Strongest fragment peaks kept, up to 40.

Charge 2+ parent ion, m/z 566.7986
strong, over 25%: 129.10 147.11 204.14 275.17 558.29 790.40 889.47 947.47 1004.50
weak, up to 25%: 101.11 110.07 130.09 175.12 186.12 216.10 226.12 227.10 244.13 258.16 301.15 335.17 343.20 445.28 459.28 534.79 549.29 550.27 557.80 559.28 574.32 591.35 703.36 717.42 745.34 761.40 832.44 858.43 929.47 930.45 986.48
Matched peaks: a1 at 101.11, y1-H2O at 129.10, y1-NH3 at 130.09, y1 at 147.11, y2-H2O at 186.12, y2 at 204.14, b2-H2O at 226.12, b2-NH3 at 227.10, b2 at 244.13, y3 at 275.17, b3 at 343.20, y5 at 445.28, p-H2O++ at 557.80, p-NH3++ at 558.29, b5 at 559.28, y6 at 574.32, y7 at 703.36, b7 at 745.34, y8 at 790.40, b8 at 858.43, y9 at 889.47, b9 at 929.47, b10 at 986.48, y10 at 1004.50
Plausible peptides: {"KDVSEEGLAGK": "99%"}
Theoretical neutral mass: 1131.5772 Da | Bonds covered: 10 of 10 | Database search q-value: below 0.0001 | Protein: CRISPR associated protein Cas6 (DEACI_0128, A0A8S0W543) | Taxon: Acididesulfobacillus acetoxydans | Order not fixed by the main ion series: none

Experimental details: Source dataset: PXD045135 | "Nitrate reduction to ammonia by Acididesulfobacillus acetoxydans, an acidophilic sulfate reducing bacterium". The sample comes from Acididesulfobacillus acetoxydans. Recorded for this sample: strain: DSM 29876; material: cells; medium: anoxic basal medium with glycerol and yeast extract; time: mid-exponential phase; treatment: sulfate as electron acceptor (20 mM sulfate). The enzyme used for digestion was trypsin. MS2 spectra: HCD, acquired on Orbitrap Exploris 480.